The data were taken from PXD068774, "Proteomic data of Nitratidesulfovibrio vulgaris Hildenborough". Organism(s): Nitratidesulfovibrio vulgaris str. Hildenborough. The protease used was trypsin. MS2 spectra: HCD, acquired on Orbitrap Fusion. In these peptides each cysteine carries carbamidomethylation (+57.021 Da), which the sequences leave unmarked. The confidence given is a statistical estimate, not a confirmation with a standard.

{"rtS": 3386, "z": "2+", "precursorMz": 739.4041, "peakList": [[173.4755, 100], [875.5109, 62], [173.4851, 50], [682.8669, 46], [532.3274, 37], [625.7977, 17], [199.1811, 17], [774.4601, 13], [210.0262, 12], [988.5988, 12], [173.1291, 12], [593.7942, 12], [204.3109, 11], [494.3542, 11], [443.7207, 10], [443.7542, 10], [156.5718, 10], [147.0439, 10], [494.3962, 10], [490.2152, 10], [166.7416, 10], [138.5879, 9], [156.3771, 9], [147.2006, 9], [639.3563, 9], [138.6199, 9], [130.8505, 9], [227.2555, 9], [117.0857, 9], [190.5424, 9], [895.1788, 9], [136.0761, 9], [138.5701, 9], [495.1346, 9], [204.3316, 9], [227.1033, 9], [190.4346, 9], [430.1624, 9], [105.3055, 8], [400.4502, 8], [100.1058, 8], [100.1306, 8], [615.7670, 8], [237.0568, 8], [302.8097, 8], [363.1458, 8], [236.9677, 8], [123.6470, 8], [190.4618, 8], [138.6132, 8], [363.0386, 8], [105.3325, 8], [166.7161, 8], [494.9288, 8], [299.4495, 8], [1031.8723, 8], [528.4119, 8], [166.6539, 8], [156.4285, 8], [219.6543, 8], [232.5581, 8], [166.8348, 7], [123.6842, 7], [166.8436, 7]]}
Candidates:
- ISSSDITNKPFIR (99%)
Modified residues: none
Theoretical neutral mass: 1476.7936 Da
Mass error: +0.0 ppm
Intensity explained: 24%
Bonds covered: 6 of 12
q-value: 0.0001
Taxon: Nitratidesulfovibrio vulgaris
Neutral mass: 1476.794 Da
Order taken from the database: S3-D5, N8-K9, P10-R13
Peak annotations:
173.13,a(2)
490.22,b(5)
532.33,y(4)
639.36,y(11) 2+
682.87,y(12) 2+
774.46,y(6)
875.51,y(7)
988.60,y(8)